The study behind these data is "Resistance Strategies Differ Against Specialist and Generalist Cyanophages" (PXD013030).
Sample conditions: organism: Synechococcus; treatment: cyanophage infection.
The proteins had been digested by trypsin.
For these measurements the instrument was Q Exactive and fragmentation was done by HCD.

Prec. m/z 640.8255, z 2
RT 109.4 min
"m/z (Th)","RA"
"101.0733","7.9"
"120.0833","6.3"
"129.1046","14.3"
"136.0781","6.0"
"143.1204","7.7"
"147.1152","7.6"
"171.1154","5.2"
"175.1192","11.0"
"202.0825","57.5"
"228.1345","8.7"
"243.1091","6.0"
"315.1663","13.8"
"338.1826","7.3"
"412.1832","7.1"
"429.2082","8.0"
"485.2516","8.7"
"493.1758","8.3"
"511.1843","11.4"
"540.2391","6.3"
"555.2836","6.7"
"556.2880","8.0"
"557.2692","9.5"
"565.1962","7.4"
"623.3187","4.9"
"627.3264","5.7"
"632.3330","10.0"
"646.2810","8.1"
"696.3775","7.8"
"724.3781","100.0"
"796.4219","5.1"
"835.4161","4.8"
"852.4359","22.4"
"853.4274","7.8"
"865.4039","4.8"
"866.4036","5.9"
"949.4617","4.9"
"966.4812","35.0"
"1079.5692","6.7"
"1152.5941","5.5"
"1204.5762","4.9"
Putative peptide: SNLNQPAAFYR, probability 99%
Monoisotopic mass: 1279.6309 Da
Precursor mass error: +4.3 ppm
Share of listed intensity explained: 71%
Bond coverage: 9 of 10
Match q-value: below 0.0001
Order taken from the database: S1-N2
Fragment annotation: y1 +R = 175.1192, y2 +Y = 338.1826, y3 +F = 485.2516, y4 +A = 556.2880, y5 +A = 627.3264, y6 +P = 724.3781, y7 +Q = 852.4359, y8 +N = 966.4812, y9 +L = 1079.5692, b2 +SN = 202.0825, b3 +L = 315.1663, b4 +N = 429.2082, b5 +Q = 557.2692, y7-NH3 = 835.4161, y8-NH3 = 949.4617, b4-NH3 = 412.1832, b5-NH3 = 540.2391, internal NL = 228.1345, internal NQ = 243.1091, immonium F = 120.0833, immonium Y = 136.0781